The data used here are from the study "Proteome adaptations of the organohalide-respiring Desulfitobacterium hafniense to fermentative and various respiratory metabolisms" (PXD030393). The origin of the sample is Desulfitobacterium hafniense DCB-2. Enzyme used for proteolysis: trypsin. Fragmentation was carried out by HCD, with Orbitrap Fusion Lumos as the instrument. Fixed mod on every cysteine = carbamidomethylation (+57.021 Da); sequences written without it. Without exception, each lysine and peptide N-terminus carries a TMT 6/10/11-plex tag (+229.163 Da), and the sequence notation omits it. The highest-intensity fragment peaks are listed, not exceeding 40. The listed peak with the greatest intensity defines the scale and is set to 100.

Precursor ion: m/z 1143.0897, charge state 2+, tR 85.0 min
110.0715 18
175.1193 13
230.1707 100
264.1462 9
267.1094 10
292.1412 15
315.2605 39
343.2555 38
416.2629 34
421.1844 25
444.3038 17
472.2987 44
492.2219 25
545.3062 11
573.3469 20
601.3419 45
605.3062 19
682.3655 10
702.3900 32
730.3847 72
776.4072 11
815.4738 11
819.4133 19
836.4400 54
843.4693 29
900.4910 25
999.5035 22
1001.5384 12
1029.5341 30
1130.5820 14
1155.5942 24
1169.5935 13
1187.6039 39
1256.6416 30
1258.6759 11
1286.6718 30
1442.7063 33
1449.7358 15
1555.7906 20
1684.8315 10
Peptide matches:
1. IEEELGETGVYPGHEALGR (99%)
Molecular formula: C97[13C]4H158N25[15N]O34 | Theoretical neutral mass: 2284.1538 Da | Error: +4.8 ppm | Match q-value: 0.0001 | Taxon: Desulfitobacterium hafniense | Order taken from the database: P12-G13, A16-G18
Peaks accounted for: 110.0715 -> Imm-H | 175.1193 -> y1 | 230.1707 -> intact tag | 267.1094 -> int(HE) | 292.1412 -> int(PGH) | 315.2605 -> a1 | 343.2555 -> b1 | 416.2629 -> y4 | 421.1844 -> int(PGHE) | 444.3038 -> a2 | 472.2987 -> b2 | 492.2219 -> int(PGHEA) | 545.3062 -> y5 | 573.3469 -> a3 | 601.3419 -> b3 | 605.3062 -> int(PGHEAL) | 682.3655 -> y6 | 702.3900 -> a4 | 730.3847 -> b4 | 815.4738 -> a5 | 819.4133 -> y8-NH3 | 836.4400 -> y8 | 843.4693 -> b5 | 900.4910 -> b6 | 999.5035 -> y9 | 1001.5384 -> a7 | 1029.5341 -> b7 | 1130.5820 -> b8 | 1155.5942 -> y11 | 1169.5935 -> b9-H2O | 1187.6039 -> b9 | 1256.6416 -> y12 | 1258.6759 -> a10 | 1286.6718 -> b10 | 1442.7063 -> y14 | 1449.7358 -> b11 | 1555.7906 -> y15 | 1684.8315 -> y16